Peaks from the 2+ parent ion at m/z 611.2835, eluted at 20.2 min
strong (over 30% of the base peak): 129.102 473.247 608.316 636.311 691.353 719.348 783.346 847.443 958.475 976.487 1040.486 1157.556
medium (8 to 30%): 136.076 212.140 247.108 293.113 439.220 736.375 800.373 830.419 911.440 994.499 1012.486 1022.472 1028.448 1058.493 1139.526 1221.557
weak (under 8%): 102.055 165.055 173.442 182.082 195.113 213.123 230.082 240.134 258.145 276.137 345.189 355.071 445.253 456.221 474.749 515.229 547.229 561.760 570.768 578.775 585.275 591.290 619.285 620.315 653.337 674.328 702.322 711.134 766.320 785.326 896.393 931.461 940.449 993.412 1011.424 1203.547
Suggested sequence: RSTQYM[+15.9949]KEY
P(correct): 99%
Elemental formula: C52H80N14O18S; Mass error: +2.4 ppm; Cleavages seen: 6 of 8; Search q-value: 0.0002; Protein: RuvB-like 2 (RUVBL2, Q9Y230); Residues: 438-446; Protein's organism: Homo sapiens
Fragment assignments:
- 102.055: E immonium
- 136.076: Y immonium
- 182.082: y1
- 293.113: y2-H2O
- 345.189: b3
- 439.220: y3
- 445.253: a4
- 456.221: b7 2+
- 473.247: b4
- 608.316: a5
- 619.285: b5-NH3
- 636.311: b5
- 719.348: b6-CH4SO
- 766.320: b6-NH3
- 783.346: b6
- 847.443: b7-CH4SO
- 911.440: b7
- 976.487: b8-CH4SO
- 1012.486: a8
- 1022.472: b8-H2O
- 1040.486: b8
- 1221.557: p

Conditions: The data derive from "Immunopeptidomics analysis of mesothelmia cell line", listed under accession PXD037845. Sample origin: Homo sapiens. Note that the peptides were measured with no protease digestion. MS instrument: Orbitrap Fusion.